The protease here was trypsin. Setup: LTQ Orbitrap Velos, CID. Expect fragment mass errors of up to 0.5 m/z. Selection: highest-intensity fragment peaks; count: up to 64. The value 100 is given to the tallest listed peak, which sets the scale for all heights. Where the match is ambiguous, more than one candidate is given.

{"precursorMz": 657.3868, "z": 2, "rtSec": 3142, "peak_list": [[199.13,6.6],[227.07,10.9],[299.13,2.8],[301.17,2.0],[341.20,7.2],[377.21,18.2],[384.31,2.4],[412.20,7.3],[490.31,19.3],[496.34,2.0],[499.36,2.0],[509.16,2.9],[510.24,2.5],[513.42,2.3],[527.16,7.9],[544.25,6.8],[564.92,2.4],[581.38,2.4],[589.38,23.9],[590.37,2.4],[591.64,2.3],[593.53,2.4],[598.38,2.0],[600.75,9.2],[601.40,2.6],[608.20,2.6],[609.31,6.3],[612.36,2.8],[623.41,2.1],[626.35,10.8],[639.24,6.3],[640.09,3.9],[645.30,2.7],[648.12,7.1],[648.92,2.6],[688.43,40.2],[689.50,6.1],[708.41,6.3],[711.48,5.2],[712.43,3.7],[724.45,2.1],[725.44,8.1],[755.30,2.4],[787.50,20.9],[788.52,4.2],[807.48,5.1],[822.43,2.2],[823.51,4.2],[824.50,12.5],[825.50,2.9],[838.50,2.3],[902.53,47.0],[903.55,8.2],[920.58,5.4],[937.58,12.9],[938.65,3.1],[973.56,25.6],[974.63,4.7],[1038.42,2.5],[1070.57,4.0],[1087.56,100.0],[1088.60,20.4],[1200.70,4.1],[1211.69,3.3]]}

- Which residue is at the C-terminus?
  The residue is lysine (K).

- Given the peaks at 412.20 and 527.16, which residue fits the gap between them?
  The interval measures 114.96 and matches aspartate (D), residue mass 115.03.

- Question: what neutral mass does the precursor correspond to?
  1312.759 Da, obtained as 2 × (m/z − 1.00728).

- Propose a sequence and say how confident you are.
  ILNADVVVITEK - very strong

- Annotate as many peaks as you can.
  199.13,a2
227.07,b2
341.20,b3
377.21,y3
384.31,a4
412.20,b4
490.31,y4
499.36,a5
527.16,b5
589.38,y5
590.37,y5 13C
598.38,a6
600.75,y11 2+
609.31,b6-NH3
626.35,b6
688.43,y6
689.50,y6 13C
708.41,b7-NH3
725.44,b7
787.50,y7
788.52,y7 13C
807.48,b8-NH3
824.50,b8
825.50,b8 13C
902.53,y8
903.55,y8 13C
920.58,b9-NH3
937.58,b9
938.65,b9 13C
973.56,y9
974.63,y9 13C
1070.57,y10-NH3
1087.56,y10
1088.60,y10 13C
1200.70,y11

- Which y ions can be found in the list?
  y3, y4, y5, y6, y7, y8, y9, y10 and y11.